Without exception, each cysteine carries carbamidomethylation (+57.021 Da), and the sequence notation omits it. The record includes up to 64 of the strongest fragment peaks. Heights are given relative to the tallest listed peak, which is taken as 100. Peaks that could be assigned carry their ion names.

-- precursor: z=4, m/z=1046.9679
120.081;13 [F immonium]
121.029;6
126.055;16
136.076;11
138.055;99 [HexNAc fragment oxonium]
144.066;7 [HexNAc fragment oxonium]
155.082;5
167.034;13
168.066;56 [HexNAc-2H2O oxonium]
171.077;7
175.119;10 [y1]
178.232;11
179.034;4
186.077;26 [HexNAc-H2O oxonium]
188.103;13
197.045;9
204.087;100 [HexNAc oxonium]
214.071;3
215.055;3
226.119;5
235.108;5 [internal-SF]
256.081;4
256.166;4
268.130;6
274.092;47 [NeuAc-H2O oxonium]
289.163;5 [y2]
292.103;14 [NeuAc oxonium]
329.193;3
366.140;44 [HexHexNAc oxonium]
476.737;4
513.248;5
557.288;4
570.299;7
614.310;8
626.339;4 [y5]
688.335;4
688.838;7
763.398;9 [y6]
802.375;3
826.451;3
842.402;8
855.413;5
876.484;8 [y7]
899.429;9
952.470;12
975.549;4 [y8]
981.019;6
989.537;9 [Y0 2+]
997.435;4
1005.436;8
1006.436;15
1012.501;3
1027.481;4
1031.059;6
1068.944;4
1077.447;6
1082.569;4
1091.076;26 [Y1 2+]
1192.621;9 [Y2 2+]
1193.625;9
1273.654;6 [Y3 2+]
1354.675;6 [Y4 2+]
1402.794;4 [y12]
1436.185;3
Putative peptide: NSFN[Glycan:HexNAc4Hex5NeuAc2]ISNLLVLHLSHNR at M+2 - 0.90
Mods: an N-glycan of composition HexNAc4Hex5NeuAc2 on N4 | Chemical formula: C171H276N34O86 | Intensity explained: 65% | From protein: Prolargin (PRELP, P51888) | Location: 286-302 | Observed mass: 4183.842 Da (M+2 peak)

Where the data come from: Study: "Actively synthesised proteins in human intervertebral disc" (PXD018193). Species: Homo sapiens. Experimental condition: material: annulus fibrosus; clinical group: adolescent idiopathic scoliosis (young, non-degenerated); treatment: ex vivo explant culture with heavy arginine and lysine in hypoxia (1% oxygen); time: 7 days; medium: arginine- and lysine-free alpha-MEM with 10% dialysed FBS, Arg6 and Lys4. The protease used was trypsin. The mass spectrometer used was Orbitrap Fusion Lumos, with HCD as the fragmentation method.